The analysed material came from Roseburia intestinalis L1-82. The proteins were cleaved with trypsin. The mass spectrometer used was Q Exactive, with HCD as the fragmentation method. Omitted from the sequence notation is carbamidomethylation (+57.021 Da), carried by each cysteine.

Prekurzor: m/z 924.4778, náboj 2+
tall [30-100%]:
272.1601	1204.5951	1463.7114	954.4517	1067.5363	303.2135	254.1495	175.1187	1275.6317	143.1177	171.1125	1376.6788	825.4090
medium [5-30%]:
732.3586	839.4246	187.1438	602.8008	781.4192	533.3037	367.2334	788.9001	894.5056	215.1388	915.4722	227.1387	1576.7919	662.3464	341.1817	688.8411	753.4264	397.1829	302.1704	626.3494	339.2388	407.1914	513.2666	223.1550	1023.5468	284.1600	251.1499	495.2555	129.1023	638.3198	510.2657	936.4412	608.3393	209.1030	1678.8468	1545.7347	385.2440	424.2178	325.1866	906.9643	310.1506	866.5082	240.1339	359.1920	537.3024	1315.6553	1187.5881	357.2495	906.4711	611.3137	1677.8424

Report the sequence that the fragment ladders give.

For precursor m/z 924.4778 and charge 2+: neutral mass 1846.941 Da.

Reading from the C-terminal end, the y series starts at water plus a proton (19.018):
y1 175.1187: +156.1009 = R
y2 303.2135: +128.0948 = K
y4 533.3037: +230.0902 = a gap, perhaps E + T, or M + V
y5 662.3464: +129.0427 = E
y6 825.4090: +163.0626 = Y
y7 954.4517: +129.0427 = E
y8 1067.5363: +113.0846 = L/I
y9 1204.5951: +137.0588 = H
y10 1275.6317: +71.0366 = A
y11 1376.6788: +101.0471 = T
y12 1463.7114: +87.0326 = S
y13 1576.7919: +113.0805 = L/I
y14 1677.8424: +101.0505 = T
From the last y ion to the whole peptide (MH+): 170.11 = a gap, perhaps A + V, or G + L/I

b ladder, read from the N-terminal end, beginning with a proton (1.007):
b2 171.1125: +170.1052 = a gap, perhaps A + V, or G + L/I
b3 272.1601: +101.0476 = T
b4 385.2440: +113.0839 = L/I
b 781.4192: +396.1752 = an unread stretch
b 894.5056: +113.0864 = L/I
b 1023.5468: +129.0412 = E
b 1315.6553: +292.1085 = a gap, perhaps E + Y
b 1545.7347: +230.0794 = a gap, perhaps E + T
Gap from the last b ion to MH+ - H2O: 284.20 = a gap, perhaps K + R

Sequence with mass gaps: [170.1052 Da]TLSTAHLEYE[230.0794 Da]KR. L = Leu or Ile.

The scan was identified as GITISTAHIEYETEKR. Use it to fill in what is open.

GI accounts for the 170.1052 gap (calc. 170.106).
TE accounts for the 230.0794 gap (calc. 230.090).
Its calculated mass is 1846.942 Da, and the precursor gives 1846.941.

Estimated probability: 99%
Peaks accounted for: 143.12 = a2; 171.11 = b2; 175.12 = y1; 187.14 = int. IT-CO; 209.10 = int. AH; 215.14 = int. IT; 223.16 = int. HI-CO; 251.15 = int. HI; 254.15 = b3-H2O; 272.16 = b3; 284.16 = int. TIS-H2O; 302.17 = int. TIS; 303.21 = y2; 310.15 = int. TAH; 341.18 = int. TEK-H2O; 357.25 = a4; 359.19 = int. TEK; 367.23 = b4-H2O; 385.24 = b4; 397.18 = int. STAH; 533.30 = y4; 602.80 = y9²⁺; 626.35 = b7-H2O; 638.32 = y10²⁺; 662.35 = y5; 688.84 = y11²⁺; 732.36 = y12²⁺; 753.43 = a8; 781.42 = b8; 788.90 = y13²⁺; 825.41 = y6; 839.42 = y14²⁺; 866.51 = a9; 894.51 = b9; 915.47 = prec-H2O²⁺; 936.44 = y7-H2O; 954.45 = y7; 1023.55 = b10; 1067.54 = y8; 1204.60 = y9; 1275.63 = y10; 1315.66 = b12; 1376.68 = y11; 1463.71 = y12; 1545.73 = b14; 1576.79 = y13; 1677.84 = y14; 1678.85 = y14 isotope